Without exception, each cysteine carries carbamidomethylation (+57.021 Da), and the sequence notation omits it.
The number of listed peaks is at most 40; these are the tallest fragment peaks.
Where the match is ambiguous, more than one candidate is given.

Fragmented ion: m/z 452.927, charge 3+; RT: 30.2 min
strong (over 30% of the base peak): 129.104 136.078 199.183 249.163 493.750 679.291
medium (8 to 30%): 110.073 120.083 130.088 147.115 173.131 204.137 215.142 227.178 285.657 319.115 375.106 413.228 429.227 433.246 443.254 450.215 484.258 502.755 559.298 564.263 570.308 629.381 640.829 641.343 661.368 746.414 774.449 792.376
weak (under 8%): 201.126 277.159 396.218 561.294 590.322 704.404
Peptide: LGNQAVIAEDAKK (0.90)
Mods: none; Backbone bonds with an ion: 5 of 12; Protein's organism: Carnobacterium maltaromaticum
What each peak is: y1-NH3 = 130.088; y1 = 147.115; y11 3+ = 396.218; y4-H2O = 443.254; b5 = 484.258; y5 = 590.322; y7 = 774.449

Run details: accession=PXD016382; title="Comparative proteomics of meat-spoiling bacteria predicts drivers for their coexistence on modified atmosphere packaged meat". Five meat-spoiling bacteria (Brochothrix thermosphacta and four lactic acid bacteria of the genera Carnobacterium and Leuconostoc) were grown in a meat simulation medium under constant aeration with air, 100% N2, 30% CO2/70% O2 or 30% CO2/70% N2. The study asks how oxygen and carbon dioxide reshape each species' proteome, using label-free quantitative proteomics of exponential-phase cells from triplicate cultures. The sample: material: bacterial cells; medium: meat simulation medium; time: exponential growth phase. Peptides were generated by digestion with trypsin. Acquisition details: instrument Q Exactive HF-X, fragmentation HCD.